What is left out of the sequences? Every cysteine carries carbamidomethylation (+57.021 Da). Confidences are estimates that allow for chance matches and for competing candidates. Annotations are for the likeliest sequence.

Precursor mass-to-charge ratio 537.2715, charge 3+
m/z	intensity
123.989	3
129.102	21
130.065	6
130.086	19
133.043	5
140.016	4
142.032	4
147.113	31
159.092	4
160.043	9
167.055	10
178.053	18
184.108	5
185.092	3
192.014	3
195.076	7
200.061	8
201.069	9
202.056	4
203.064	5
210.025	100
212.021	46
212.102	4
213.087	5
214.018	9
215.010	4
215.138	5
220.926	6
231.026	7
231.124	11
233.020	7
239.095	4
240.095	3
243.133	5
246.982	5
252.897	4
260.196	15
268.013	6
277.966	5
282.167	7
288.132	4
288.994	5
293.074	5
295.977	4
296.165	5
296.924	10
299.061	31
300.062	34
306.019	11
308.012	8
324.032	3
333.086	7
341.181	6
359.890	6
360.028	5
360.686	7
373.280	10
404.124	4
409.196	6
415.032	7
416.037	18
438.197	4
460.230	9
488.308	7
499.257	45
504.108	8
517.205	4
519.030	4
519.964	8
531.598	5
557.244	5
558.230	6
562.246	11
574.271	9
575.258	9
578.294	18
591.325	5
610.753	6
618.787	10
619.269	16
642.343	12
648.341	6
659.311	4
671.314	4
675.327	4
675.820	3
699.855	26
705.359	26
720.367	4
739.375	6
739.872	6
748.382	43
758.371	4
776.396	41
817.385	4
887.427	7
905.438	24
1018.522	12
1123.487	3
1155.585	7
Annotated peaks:
129.102	y1-H2O
130.086	y1-NH3
133.043	Imm-C(cam)
147.113	y1
184.108	a2
195.076	b2-NH3
212.102	b2
260.196	y2
288.132	b5-NH3 2+
333.086	int. GCD
341.181	int. PDK
373.280	y3
404.124	int. AGCD
409.196	b7-NH3 2+
438.197	b4-NH3
488.308	y4
499.257	y13 3+
531.598	prec-NH3 3+
574.271	b5-H2O
575.258	b5-NH3
578.294	y10 2+
591.325	int. PDKHL
610.753	b11-NH3 2+
619.269	b11 2+
642.343	y11 2+
648.341	y5
699.855	y12 2+
720.367	int. PDKHLE
739.375	y13-H2O 2+
739.872	y13-NH3 2+
748.382	y13 2+
776.396	y7
817.385	b7-NH3
905.438	b8
1018.522	y9
1155.585	y10
Peptide matches:
#1 NPDKHLEAGCDLLK, 99%
Molecular formula: C68H112N20O23S
Precursor mass error: -0.2 ppm
Organism: Escherichia coli

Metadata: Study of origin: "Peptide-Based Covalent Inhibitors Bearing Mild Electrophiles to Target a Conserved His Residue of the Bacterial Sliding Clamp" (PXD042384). The specimen is from Escherichia coli. Peptides were produced with trypsin as the protease. Data were collected on Q Exactive.